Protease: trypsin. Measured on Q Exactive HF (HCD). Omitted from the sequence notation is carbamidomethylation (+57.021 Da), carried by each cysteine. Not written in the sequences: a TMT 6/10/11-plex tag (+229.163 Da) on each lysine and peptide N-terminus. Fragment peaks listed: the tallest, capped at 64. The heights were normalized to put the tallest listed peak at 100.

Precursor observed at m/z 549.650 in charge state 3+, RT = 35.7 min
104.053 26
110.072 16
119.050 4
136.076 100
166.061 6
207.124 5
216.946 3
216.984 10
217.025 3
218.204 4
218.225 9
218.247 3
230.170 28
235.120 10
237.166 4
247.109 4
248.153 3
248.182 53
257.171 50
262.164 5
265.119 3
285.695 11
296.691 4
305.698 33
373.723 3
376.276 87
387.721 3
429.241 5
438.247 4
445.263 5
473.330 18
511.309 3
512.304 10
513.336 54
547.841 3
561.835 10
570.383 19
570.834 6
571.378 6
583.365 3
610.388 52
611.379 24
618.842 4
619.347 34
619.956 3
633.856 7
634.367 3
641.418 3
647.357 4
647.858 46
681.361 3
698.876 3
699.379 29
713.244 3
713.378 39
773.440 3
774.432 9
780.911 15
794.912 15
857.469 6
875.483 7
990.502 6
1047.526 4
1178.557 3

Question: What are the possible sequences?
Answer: GPQVYTMAPPK
Posterior probability: 99%

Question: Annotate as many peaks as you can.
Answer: 104.05 imm. M; 136.08 imm. Y; 230.17 intact tag; 237.17 y2(2+); 285.70 y3(2+); 376.28 y1; 473.33 y2; 512.30 b3; 570.38 y3; 611.38 b4; 641.42 y4; 774.43 b5; 857.47 b6-H2O; 875.48 b6

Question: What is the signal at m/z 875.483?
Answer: The signal at m/z 875.483 corresponds to b6, namely the first 6 residues (GPQVYT), charge 1+.